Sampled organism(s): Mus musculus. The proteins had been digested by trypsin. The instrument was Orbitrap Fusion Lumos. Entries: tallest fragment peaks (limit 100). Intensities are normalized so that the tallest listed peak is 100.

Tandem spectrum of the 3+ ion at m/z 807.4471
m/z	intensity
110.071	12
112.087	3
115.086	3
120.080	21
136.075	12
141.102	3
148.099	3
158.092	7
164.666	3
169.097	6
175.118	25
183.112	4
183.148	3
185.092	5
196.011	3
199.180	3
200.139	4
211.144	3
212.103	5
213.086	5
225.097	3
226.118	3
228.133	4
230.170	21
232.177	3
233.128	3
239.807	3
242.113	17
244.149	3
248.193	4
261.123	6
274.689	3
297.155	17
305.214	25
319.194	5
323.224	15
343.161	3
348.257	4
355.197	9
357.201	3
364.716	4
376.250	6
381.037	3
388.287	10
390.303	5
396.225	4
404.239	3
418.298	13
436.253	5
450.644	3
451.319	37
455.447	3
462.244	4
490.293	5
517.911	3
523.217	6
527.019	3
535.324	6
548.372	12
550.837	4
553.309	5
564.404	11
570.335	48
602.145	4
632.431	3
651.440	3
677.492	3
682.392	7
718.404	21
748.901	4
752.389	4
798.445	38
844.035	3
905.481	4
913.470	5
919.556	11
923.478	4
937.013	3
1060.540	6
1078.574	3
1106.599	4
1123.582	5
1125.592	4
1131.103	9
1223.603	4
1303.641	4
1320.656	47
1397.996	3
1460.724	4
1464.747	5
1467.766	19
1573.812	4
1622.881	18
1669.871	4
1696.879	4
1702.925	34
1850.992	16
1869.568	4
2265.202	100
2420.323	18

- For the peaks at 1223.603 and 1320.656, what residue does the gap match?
  Between the peaks lies a gap of 97.053, matching proline (P), for which the residue mass is 97.053.

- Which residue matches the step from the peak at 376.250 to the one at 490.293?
  The spacing of 114.043 matches asparagine (N), whose residue mass is 114.043.

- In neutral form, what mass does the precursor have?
  A neutral mass of 2419.319 Da follows from (m/z − 1.00728) × 3.

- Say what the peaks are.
  175.118 y1, 570.335 y5, 798.445 y7, 913.470 y8, 1060.540 y9, 1223.603 y10, 1320.656 y11, 1702.925 y14, 376.250 b1, 490.293 b2, 718.404 b4, 550.837 b7 2+, 1622.881 b11, 1850.992 b13, 158.092 y1-NH3, 553.309 y5-NH3, 348.257 a1, 2420.323 parent, 297.155 int PAQ, 343.161 int NID, 396.225 int PAQV, 523.217 int PYFD, 112.087 imm. R-NH3, 120.080 imm. F, 136.075 imm. Y, 305.214 intact tag

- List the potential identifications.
  * [TMTpro]-ANIDILRPYFDVEPAQVR [99%]

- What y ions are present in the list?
  y1, y5, y7, y8, y9, y10, y11 and y14.

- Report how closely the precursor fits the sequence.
  Taking 807.4468 as the calculated m/z, the error equals +0.4 ppm.

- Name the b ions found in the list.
  b1, b2, b4, b7, b11 and b13.

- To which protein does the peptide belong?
  Protein YIPF3 (Yipf3, Q3UDR8), residues 110 to 127.